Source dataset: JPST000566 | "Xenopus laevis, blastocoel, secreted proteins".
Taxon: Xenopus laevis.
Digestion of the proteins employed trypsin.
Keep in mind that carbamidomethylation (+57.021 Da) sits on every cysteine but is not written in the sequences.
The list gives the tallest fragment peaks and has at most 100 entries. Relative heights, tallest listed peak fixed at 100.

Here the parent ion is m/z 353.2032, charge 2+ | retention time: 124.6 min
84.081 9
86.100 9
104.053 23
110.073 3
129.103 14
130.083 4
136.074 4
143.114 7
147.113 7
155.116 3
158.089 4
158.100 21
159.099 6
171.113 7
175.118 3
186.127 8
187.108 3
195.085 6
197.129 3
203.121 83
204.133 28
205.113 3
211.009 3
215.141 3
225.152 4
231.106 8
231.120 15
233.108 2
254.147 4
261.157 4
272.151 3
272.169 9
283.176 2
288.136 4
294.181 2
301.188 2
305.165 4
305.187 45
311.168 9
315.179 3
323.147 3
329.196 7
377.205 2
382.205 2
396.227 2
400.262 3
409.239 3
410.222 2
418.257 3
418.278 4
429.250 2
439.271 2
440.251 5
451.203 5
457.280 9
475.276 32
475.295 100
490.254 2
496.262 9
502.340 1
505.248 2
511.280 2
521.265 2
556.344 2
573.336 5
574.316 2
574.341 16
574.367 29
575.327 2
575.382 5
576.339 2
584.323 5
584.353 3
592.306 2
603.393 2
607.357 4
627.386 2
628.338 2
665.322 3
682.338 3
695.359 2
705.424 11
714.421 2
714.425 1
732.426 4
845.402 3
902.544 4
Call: MVGLTGK (near certain)
Calculated monoisotopic mass: 704.3891 Da
Error: +3.9 ppm
Explained intensity: 58%
Backbone bonds with an ion: 6 of 6
From protein: Protein-L-isoaspartate O-methyltransferase (XB5997770.L, A0A1L8FB13)
Location: 135-141
Species: Xenopus laevis
Observed mass: 704.392 Da
Fragment ions: 84.081 [imm. K-NH3] | 86.100 [imm. L/I] | 104.053 [imm. M] | 129.103 [y1-H2O] | 130.083 [y1-NH3] | 147.113 [y1] | 171.113 [GL internal] | 186.127 [y2-H2O] | 187.108 [y2-NH3] | 197.129 [LT-H2O internal] | 203.121 [a2] | 204.133 [y2] | 215.141 [LT internal] | 231.120 [b2] | 288.136 [b3] | 305.187 [y3] | 400.262 [y4-H2O] | 418.257 [y4] | 457.280 [y5-H2O] | 475.295 [y5] | 556.344 [y6-H2O] | 574.367 [y6]